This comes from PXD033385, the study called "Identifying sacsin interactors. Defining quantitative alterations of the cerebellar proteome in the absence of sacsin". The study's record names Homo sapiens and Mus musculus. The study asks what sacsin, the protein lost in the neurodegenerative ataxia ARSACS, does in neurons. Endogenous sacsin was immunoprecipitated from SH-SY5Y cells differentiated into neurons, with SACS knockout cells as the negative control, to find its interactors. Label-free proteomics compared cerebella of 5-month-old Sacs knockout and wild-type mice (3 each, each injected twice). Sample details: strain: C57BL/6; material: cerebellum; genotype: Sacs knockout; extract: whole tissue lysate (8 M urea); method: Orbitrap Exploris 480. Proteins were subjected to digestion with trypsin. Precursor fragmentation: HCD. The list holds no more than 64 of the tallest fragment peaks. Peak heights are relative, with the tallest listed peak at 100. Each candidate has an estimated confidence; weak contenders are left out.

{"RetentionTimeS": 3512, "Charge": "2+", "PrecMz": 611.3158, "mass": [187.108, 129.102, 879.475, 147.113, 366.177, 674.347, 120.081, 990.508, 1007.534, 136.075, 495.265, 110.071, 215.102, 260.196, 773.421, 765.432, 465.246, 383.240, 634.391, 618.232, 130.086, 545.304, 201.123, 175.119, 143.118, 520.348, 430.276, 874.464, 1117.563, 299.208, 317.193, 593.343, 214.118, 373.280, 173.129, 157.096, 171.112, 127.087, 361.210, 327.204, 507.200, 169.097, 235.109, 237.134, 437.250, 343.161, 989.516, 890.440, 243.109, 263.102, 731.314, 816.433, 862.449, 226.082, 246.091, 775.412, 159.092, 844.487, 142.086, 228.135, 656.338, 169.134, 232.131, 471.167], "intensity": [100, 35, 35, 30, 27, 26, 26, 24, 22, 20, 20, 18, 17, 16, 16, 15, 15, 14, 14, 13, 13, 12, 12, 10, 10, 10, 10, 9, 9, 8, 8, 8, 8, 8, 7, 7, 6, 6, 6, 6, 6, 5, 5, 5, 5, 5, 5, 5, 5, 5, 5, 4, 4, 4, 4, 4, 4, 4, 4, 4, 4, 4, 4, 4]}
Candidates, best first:
1. DVQNMNFLLK, 0.99
Mods: none
Chemical formula: C54H88N14O16S
Theoretical neutral mass: 1220.6223 Da
Error: -4.3 ppm
Matched intensity: 50%
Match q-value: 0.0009
Source protein: Kinectin (Ktn1, Q61595)
Species: Mus musculus
Measured neutral mass: 1220.617 Da
Fragment matches: 187.108: a2, 129.102: y1-H2O, 879.475: y7, 147.113: y1, 120.081: imm(F), 990.508: y8-NH3, 1007.534: y8, 215.102: b2, 260.196: y2, 765.432: y6, 634.391: y5, 130.086: y1-NH3, 520.348: y4, 373.280: y3, 507.200: internal NMNF, 343.161: b3, 243.109: internal QN, 862.449: y7-NH3, 246.091: internal NM, 228.135: internal VQ